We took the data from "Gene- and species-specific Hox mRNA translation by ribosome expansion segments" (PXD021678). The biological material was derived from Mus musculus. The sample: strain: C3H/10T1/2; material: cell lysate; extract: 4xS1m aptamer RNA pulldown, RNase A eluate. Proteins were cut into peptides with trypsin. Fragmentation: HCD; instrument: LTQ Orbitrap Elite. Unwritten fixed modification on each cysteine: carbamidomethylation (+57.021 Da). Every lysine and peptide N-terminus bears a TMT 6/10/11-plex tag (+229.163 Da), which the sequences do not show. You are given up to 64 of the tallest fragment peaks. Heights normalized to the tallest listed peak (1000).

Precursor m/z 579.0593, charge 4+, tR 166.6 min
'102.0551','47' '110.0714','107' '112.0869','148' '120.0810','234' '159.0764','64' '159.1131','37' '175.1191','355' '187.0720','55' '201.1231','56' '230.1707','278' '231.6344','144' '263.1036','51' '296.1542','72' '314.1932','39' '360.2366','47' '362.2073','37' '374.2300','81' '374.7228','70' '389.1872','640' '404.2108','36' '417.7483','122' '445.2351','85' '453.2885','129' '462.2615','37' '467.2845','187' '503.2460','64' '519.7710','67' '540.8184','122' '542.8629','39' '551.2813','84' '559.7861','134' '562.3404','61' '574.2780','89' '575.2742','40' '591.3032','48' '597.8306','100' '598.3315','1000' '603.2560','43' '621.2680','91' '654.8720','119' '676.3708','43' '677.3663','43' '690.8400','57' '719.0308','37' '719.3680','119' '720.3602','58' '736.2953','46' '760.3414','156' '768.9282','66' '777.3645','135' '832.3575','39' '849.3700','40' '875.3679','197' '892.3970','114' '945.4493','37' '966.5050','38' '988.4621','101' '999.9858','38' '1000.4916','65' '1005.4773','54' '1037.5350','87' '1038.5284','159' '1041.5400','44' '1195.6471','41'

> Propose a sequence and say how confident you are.
1. CKSVFDILDGEEMRR	confident, 99%

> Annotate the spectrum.
| m/z | ion |
|---|---|
| 598.3315 | b6++ |
| 389.1872 | y6++ |
| 175.1191 | y1 |
| 230.1707 | intact tag |
| 120.0810 | imm F |
| 875.3679 | y7-NH3 |
| 467.2845 | b4++ |
| 760.3414 | y6-NH3 |
| 112.0869 | imm R-NH3 |
| 231.6344 | y3++ |
| 777.3645 | y6 |
| 559.7861 | y9++ |
| 417.7483 | b3++ |
| 540.8184 | b5++ |
| 654.8720 | b7++ |
| 892.3970 | y7 |
| 988.4621 | y8-NH3 |
| 574.2780 | y4-NH3 |
| 445.2351 | y3-NH3 |
| 374.2300 | b2++ |
| 296.1542 | y4++ |
| 768.9282 | b9++ |
| 503.2460 | y8++ |
| 159.0764 | int GE-CO |
| 690.8400 | y11++ |
| 187.0720 | int GE |
| 1005.4773 | y8 |
| 263.1036 | int FD |
| 591.3032 | y4 |
| 102.0551 | imm E |
| 1195.6471 | b6 |
| 314.1932 | y2-NH3 |
| 462.2615 | y3 |
| 362.2073 | a1 |

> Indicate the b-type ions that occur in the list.
b2, b3, b4, b5, b6, b7 and b9.

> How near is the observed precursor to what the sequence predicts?
We calculate m/z 579.0578, so the error is +2.5 ppm.

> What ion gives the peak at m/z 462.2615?
The peak at m/z 462.2615 is the ion y3, which here means the last 3 residues (MRR), charge 1+.